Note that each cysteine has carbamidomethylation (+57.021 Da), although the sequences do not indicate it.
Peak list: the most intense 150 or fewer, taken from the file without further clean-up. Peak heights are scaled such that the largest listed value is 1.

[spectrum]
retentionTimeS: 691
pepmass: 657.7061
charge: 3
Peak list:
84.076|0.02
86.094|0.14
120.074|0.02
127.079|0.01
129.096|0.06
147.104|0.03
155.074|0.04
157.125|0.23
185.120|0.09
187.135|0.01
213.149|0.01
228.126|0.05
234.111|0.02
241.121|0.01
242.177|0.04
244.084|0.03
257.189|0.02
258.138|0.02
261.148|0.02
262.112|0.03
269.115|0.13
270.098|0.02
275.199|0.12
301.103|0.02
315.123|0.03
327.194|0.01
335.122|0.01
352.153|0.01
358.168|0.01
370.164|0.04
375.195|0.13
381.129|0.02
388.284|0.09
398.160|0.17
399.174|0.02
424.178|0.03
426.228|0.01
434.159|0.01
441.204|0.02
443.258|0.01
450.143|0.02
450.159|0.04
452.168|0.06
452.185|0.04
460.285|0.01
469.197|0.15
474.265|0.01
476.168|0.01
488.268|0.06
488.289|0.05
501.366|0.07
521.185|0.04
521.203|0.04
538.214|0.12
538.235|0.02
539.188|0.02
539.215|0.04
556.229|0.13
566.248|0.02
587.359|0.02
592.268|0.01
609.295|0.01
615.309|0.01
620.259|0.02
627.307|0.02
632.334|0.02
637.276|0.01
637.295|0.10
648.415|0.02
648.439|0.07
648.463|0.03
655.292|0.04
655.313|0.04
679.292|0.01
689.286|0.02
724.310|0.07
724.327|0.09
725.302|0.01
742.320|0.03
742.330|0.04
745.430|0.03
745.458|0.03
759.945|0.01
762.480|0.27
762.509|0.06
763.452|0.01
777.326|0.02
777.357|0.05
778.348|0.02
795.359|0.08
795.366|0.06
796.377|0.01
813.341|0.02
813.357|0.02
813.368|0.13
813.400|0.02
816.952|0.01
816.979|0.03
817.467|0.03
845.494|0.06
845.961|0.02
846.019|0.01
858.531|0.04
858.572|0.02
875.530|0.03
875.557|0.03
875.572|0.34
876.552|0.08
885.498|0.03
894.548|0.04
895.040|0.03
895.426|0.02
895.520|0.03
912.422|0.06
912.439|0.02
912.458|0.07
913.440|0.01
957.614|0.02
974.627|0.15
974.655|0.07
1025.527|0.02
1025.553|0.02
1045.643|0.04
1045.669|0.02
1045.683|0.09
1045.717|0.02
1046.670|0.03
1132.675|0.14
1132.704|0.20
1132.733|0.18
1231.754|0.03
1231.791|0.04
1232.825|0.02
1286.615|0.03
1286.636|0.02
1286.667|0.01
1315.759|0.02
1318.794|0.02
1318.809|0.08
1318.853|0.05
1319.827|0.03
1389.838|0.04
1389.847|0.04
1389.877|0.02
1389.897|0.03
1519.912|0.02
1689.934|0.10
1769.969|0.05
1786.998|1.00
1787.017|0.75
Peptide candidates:
* AIPGNEASVSAVLNFLIKK | 0.99
Modifications: none | Chemical formula: C90H151N23O26 | Calculated monoisotopic mass: 1970.1201 Da | Bonds covered: 15 of 18 | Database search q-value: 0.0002 | Residues the ladder does not order: A1-I2, I17-K19
Labelled peaks: 86.094 [imm L/I] | 388.284 [y3+] | 501.366 [y4+] | 648.439 [y5+] | 745.458 [y6-NH3+] | 759.945 [y14++] | 762.480 [y6+] | 816.979 [y15++] | 845.494 [y16++] | 858.531 [y7-NH3+] | 875.572 [y7+] | 885.498 [y17-NH3++] | 957.614 [y8-NH3+] | 974.627 [y8+] | 1045.683 [y9+] | 1132.704 [y10+] | 1231.791 [y11+] | 1318.809 [y12+] | 1389.847 [y13+] | 1689.934 [y16+] | 1769.969 [y17-NH3+] | 1786.998 [y17+]

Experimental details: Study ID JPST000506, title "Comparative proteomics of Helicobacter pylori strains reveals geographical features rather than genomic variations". Recorded for this sample: organism: Helicobacter pylori. Digest: trypsin.